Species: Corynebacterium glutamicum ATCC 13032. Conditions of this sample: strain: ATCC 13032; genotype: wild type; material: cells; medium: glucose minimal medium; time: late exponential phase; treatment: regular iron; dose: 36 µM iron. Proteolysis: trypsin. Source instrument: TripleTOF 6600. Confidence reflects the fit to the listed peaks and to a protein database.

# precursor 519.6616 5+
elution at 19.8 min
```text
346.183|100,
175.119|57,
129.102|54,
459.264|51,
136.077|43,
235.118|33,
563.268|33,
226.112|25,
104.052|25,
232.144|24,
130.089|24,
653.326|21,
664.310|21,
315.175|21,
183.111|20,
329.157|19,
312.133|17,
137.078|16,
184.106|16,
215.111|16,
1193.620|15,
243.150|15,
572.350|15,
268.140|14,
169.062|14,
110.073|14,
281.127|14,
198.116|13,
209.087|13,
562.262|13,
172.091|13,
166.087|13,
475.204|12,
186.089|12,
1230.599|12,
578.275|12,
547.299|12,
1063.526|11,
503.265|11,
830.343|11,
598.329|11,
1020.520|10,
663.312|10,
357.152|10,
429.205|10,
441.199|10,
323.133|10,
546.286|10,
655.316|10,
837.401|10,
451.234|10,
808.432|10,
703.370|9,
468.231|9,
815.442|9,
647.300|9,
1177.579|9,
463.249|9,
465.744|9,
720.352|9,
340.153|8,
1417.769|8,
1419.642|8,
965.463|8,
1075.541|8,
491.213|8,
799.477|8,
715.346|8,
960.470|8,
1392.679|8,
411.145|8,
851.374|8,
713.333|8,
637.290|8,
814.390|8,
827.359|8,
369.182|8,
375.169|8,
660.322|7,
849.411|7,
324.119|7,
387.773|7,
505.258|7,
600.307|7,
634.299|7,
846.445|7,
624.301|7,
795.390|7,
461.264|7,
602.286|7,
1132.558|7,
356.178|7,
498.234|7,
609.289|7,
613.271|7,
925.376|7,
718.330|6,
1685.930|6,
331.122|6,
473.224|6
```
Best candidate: ANKNNKPHEVDKDQDSAMLINGR (0.90)
Elemental formula: C106H176N36O38S
Matched intensity: 30%
Bond coverage: 7 of 22
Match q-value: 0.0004
Protein match: Nudix hydrolase domain-containing protein (cgR_1392, A0AB72VAA9)
Measured neutral mass: 2593.272 Da
Order not shown by the fragments: A1-N2, K3-D11, K12-M18
Ion assignments: y3 at 346.183; y1 at 175.119; y4 at 459.264; immonium M at 104.052; y2 at 232.144; b6-NH3 at 653.326; y3-NH3 at 329.157; y2-NH3 at 215.111; y5 at 572.350; b2-NH3 at 169.062; immonium H at 110.073; b2 at 186.089; b11-NH3 at 1230.599; y15-NH3++ at 837.401; b11++ at 624.301; y20-NH3++ at 1132.558; internal-QDS at 331.122